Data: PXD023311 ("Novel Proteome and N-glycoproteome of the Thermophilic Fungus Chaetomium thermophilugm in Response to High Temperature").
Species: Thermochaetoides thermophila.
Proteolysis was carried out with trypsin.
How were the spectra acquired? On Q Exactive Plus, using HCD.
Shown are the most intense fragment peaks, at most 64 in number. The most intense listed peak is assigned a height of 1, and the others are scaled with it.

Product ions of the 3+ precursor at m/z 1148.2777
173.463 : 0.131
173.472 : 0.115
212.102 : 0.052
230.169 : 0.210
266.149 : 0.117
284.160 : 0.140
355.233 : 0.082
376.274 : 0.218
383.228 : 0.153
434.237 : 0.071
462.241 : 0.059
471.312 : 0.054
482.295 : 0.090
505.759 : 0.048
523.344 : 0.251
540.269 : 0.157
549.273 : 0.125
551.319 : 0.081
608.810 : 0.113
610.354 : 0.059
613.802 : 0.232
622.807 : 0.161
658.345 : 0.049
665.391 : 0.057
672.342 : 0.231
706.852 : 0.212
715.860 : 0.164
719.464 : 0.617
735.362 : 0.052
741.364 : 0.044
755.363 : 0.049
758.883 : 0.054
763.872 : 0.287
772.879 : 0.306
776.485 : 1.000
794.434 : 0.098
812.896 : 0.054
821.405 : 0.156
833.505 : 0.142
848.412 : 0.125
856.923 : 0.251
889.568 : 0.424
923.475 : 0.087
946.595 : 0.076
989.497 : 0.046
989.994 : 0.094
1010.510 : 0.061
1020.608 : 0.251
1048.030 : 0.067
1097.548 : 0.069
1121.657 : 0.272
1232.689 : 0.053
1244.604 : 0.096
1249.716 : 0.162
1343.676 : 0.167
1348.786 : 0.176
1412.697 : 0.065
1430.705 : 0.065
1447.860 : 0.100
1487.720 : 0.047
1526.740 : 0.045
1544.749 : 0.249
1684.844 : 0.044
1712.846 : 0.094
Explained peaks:
376.274: y1+ +K[TMT6plex]
523.344: y2+ +F
719.464: y4+ +PV
776.485: y5+ +G
889.568: y6+ +L
1020.608: y7+ +M
1121.657: y8+ +T
1249.716: y9+ +Q
1348.786: y10+ +V
1447.860: y11+ +V
471.312: b2+ +[TMT6plex]-QL
665.391: b3+ +H[Carbamidomethyl]
794.434: b4+ +E
923.475: b5+ +E
462.241: b5++
1010.510: b6+ +S
505.759: b6++
1097.548: b7+ +S
549.273: b7++
1244.604: b8+ +F
622.807: b8++
1343.676: b9+ +V
672.342: b9++
1430.705: b10+ +S
715.860: b10++
1544.749: b11+ +N
772.879: b11++
821.405: b12++ +P
1712.846: b13+ +A
856.923: b13++
1048.030: b17++
1232.689: y9-NH3+
540.269: b7-H2O++
613.802: b8-H2O++
1412.697: b10-H2O+
706.852: b10-H2O++
1526.740: b11-H2O+
763.872: b11-H2O++
812.896: b12-NH3++
848.412: b13-NH3++
989.497: b16-H2O++
989.994: b16-NH3++
1684.844: a13+
212.102: int NP
266.149: int PAP
284.160: int PSV
383.228: int PSVV
482.295: int PSVVV
551.319: int PAPSVV
610.354: int PSVVVQ
230.169: whole tag
Assignment: [TMT6plex]-QLH[Carbamidomethyl]EESSFVSNPAPSVVVQTMLGPVFK[TMT6plex] - 90%
Mods: a TMT 6/10/11-plex tag on the N-terminus, carbamidomethylation on H3 and a TMT 6/10/11-plex tag on K27
Mass error: -7.5 ppm
Share of listed intensity explained: 89%
Cleavages seen: 22 of 26
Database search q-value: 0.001
Order taken from the database: Q1-L2, P14-V16, P24-V25